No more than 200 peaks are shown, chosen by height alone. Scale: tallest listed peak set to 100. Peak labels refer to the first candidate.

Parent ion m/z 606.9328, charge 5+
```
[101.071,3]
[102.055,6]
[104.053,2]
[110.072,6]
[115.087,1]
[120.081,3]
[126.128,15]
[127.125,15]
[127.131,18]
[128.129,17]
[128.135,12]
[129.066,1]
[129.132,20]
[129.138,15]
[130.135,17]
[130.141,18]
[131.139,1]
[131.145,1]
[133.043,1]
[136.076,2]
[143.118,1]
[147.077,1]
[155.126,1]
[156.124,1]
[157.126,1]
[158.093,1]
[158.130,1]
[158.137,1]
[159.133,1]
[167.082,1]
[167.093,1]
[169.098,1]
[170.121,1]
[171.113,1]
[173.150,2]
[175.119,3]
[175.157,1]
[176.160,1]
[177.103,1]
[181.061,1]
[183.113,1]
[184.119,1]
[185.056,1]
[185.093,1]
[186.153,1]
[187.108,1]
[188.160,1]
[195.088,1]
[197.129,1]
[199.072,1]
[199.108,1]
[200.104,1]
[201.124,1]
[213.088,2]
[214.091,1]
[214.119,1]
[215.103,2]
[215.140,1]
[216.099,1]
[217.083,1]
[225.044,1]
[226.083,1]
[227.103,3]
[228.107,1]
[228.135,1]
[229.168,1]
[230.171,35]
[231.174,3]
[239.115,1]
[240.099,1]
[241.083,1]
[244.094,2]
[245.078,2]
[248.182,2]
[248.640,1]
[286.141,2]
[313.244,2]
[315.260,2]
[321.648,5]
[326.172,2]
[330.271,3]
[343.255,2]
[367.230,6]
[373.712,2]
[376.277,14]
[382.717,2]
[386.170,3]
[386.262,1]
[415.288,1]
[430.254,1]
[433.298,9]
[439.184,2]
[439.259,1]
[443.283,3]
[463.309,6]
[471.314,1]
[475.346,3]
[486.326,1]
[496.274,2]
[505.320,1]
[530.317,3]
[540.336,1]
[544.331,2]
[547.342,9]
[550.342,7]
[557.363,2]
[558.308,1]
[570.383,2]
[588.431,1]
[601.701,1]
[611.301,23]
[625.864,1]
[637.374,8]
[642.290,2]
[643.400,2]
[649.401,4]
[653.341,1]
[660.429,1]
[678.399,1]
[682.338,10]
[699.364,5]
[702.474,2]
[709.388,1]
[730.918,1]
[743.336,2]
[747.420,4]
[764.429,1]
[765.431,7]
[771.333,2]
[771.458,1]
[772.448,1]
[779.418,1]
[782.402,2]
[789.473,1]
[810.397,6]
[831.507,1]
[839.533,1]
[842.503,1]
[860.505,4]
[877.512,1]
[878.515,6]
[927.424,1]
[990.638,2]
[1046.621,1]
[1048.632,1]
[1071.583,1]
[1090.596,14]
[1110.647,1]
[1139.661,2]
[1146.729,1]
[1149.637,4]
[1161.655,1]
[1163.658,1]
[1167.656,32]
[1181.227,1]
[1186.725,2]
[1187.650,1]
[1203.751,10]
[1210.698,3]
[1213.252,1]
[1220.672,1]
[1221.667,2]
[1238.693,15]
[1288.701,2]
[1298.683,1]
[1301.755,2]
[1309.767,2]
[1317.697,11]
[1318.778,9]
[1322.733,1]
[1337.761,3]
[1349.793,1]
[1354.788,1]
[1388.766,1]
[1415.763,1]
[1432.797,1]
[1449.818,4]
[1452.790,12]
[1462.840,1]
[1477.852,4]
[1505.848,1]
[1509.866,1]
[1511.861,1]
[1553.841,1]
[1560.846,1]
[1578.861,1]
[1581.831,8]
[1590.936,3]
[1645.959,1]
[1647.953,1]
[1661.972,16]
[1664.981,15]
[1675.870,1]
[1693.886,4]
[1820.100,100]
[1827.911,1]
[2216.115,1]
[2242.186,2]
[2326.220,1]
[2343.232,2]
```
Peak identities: 101.071 [immonium Q]; 102.055 [immonium E]; 104.053 [immonium M]; 110.072 [immonium H]; 126.128 [tag reporter]; 127.125 [tag reporter]; 127.131 [tag reporter]; 128.129 [tag reporter]; 128.135 [tag reporter]; 129.132 [tag reporter]; 129.138 [tag reporter]; 130.135 [tag reporter]; 130.141 [tag reporter]; 131.139 [tag reporter]; 131.145 [tag reporter]; 184.119 [b1^2]; 230.171 [cleaved tag]; 231.174 [cleaved tag iso1]; 248.640 [b2^2]; 286.141 [AVD internal]; 367.230 [b1]; 376.277 [y1]; 415.288 [y2-18]; 433.298 [y2]; 496.274 [b2]; 530.317 [y3-17]; 544.331 [GK(+229.16)E internal]; 547.342 [y3]; 557.363 [AQK(+229.16) internal]; 611.301 [b3]; 643.400 [y4-17]; 660.429 [y4]; 682.338 [b4]; 771.458 [y5-18]; 772.448 [y5-17]; 782.402 [a5]; 789.473 [y5]; 810.397 [b5]; 1139.661 [a6]; 1146.729 [y6]; 1149.637 [b6-18]; 1167.656 [b6]; 1186.725 [y7-17]; 1203.751 [y7]; 1210.698 [a7]; 1220.672 [b7-18]; 1221.667 [b7-17]; 1238.693 [b7]; 1301.755 [y8-17]; 1309.767 [a8]; 1318.778 [y8]; 1337.761 [b8]; 1432.797 [y9-17]; 1449.818 [y9]; 1452.790 [b9]; 1553.841 [a10]; 1560.846 [y10-18]; 1578.861 [y10]; 1581.831 [b10]; 1675.870 [y11-18]; 1693.886 [y11]; 1827.911 [b12]; 2242.186 [b14]
Candidates:
1) (+229.16)-HEDAQK(+229.16)AVDEMN(+0.98)GK(+229.16)ELNGK(+229.16) [99%]
Chemical formula: C118[13C]16H220N30[15N]4O42S
Mass error: +0.4 ppm
Explained intensity: 55%
Backbone bonds with an ion: 18 of 18
Observed mass: 3029.628 Da
Residues the ladder does not order: none

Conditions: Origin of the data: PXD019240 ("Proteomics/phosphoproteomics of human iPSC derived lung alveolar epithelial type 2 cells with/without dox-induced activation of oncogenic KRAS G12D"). The biological material was derived from Homo sapiens. The sample: strain: iPSC line with NKX2-1 GFP and SFTPC tdTomato reporters; material: iPSC-derived alveolar epithelial type 2 cells; genotype: doxycycline-inducible KRAS G12D in AAVS1; extract: whole proteome; tmt mix: doxycycline vs vehicle. Cleavage enzyme: trypsin. Spectra from Q Exactive HF-X. These are deconvoluted peaks, so an ion of higher charge, the precursor included, can appear at its 1+ m/z.